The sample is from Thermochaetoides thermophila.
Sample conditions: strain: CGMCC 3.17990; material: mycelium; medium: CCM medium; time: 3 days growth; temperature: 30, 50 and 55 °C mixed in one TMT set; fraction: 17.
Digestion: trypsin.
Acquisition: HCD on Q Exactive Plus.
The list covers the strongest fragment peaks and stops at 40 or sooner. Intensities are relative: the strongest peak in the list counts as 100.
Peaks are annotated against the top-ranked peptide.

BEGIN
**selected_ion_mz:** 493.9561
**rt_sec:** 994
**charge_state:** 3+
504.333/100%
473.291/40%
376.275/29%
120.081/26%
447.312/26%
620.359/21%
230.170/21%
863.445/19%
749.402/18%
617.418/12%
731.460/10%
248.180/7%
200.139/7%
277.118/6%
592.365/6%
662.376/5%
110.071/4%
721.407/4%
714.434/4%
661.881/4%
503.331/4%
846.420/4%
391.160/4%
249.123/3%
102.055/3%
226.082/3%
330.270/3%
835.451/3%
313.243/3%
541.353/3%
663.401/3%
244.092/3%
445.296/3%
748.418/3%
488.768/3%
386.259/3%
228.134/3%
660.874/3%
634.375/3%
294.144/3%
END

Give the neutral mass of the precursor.
1478.846 Da [(m/z − 1.00728) × 3].

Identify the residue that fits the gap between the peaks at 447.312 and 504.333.
Measured gap 57.021 versus residue mass 57.021: a match to glycine (G).

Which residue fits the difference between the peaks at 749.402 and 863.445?
A residue mass of 114.043, that of asparagine (N), matches the observed gap of 114.043.

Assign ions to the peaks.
{"376.275": "y1", "447.312": "y2", "504.333": "y3", "617.418": "y4", "731.460": "y5", "473.291": "b2", "620.359": "b3", "749.402": "b4", "863.445": "b5", "488.768": "b6^2", "714.434": "y5-NH3", "846.420": "b5-NH3", "445.296": "a2", "592.365": "a3", "721.407": "a4", "835.451": "a5", "200.139": "internal-NL-CO", "226.082": "internal-EN-H2O", "228.134": "internal-NL", "244.092": "internal-EN", "249.123": "internal-FE-CO", "277.118": "internal-FE", "391.160": "internal-FEN", "634.375": "internal-K[TMT6plex]FE", "748.418": "internal-K[TMT6plex]FEN", "102.055": "imm. E", "120.081": "imm. F", "230.170": "cleaved tag"}

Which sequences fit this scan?
1. DK[TMT6plex]FENLGAK[TMT6plex]: very strong